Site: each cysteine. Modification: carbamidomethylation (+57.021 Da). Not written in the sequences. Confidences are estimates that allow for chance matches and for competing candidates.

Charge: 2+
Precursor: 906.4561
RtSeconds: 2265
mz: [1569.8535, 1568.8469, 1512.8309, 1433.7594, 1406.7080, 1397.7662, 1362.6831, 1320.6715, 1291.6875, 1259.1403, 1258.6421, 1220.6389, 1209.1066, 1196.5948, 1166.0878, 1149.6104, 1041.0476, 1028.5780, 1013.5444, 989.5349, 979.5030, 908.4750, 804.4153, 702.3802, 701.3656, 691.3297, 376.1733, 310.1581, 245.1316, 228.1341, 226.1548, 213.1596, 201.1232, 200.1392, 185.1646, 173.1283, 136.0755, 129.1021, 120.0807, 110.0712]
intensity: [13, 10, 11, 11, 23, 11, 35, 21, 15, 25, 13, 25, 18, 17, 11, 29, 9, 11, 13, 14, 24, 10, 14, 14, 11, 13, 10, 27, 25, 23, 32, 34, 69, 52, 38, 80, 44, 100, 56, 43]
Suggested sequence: GYGKDAAGIAMEAIAFAR (confidence 0.90)
Mods: none; Calculated monoisotopic mass: 1810.9036 Da; Precursor error: -3.3 ppm; Backbone bonds with an ion: 6 of 17; Taxon: Homo sapiens; Observed mass: 1810.898 Da
Peaks accounted for: y8 (908.4750); y9 (979.5030); y11 (1149.6104); y12 (1220.6389); y13 (1291.6875); y14 (1406.7080); immonium F (120.0807); immonium Y (136.0755)

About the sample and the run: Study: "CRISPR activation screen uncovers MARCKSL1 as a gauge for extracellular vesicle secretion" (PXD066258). The sample comes from Homo sapiens. Peptides were produced with trypsin as the protease. The peptide ions were fragmented by HCD.